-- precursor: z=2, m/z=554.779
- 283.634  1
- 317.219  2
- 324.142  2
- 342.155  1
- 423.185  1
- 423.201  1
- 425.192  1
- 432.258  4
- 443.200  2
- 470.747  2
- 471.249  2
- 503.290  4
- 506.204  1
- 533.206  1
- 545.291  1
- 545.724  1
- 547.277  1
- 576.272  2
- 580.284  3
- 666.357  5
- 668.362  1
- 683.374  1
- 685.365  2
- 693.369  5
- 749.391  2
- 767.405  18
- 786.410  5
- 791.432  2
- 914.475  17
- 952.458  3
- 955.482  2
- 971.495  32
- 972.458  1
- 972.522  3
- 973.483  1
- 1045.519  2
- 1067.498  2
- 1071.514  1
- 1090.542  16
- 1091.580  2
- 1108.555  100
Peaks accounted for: 432.26 -> y4; 503.29 -> y5; 666.36 -> y6; 767.41 -> y7; 914.48 -> y8; 971.50 -> y9; 342.16 -> b3; 443.20 -> b4; 749.39 -> y7-H2O; 324.14 -> b3-H2O; 425.19 -> b4-H2O; 1108.56 -> prec; 423.19 -> internal TYAS
Shortlist:
1) HGFTYASIGR, very high, 99%
Modifications: none | Formula: C50H73N15O14 | Theoretical neutral mass: 1107.5461 Da | Intensity explained: 74% | Cleavages seen: 6 of 9 | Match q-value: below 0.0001 | Stretches of unproven order: S7-R10

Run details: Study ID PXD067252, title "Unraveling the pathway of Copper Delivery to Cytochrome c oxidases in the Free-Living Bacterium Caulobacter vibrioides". Taxonomy: Caulobacter vibrioides NA1000. Sample conditions: strain: NA1000; material: whole cells. Proteins were cut into peptides with trypsin. MS/MS acquired on timsTOF Pro.